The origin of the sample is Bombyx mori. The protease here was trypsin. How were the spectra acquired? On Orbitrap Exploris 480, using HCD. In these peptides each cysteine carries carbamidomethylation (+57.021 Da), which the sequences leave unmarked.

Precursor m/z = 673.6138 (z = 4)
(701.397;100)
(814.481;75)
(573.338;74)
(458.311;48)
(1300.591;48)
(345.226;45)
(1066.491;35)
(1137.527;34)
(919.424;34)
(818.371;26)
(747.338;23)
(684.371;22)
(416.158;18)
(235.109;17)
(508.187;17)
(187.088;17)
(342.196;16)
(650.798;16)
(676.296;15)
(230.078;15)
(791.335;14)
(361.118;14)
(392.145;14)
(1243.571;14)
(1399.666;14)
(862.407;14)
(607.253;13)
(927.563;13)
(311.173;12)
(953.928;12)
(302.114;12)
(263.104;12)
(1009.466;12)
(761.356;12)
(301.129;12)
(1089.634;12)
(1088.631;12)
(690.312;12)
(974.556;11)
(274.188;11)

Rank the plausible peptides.
* GGWDFEVKPYKPVNFLLQDIAVR - almost certain, 99%

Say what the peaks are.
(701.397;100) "y6+"
(814.481;75) "y7+"
(573.338;74) "y5+"
(458.311;48) "y4+"
(1300.591;48) "?"
(345.226;45) "y3+"
(1066.491;35) "?"
(1137.527;34) "?"
(919.424;34) "?"
(818.371;26) "?"
(747.338;23) "?"
(684.371;22) "y6-NH3+"
(416.158;18) "b4+"
(235.109;17) "int. DF-CO"
(508.187;17) "?"
(187.088;17) "?"
(342.196;16) "y6-H2O++"
(650.798;16) "?"
(676.296;15) "?"
(230.078;15) "?"
(791.335;14) "b7+"
(361.118;14) "?"
(392.145;14) "int. DFE"
(1243.571;14) "?"
(1399.666;14) "?"
(862.407;14) "?"
(607.253;13) "?"
(927.563;13) "y8+"
(311.173;12) "int. PVN"
(953.928;12) "?"
(302.114;12) "int. WD"
(263.104;12) "int. DF"
(1009.466;12) "?"
(761.356;12) "?"
(301.129;12) "b3+"
(1089.634;12) "?"
(1088.631;12) "?"
(690.312;12) "?"
(974.556;11) "?"
(274.188;11) "y2+"

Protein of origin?
Winged helix-turn-helix domain-containing protein (A0A8R2AKZ9), residues 399 to 421 (shared; other genes: 1).

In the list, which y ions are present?
y2, y3, y4, y5, y6, y7 and y8.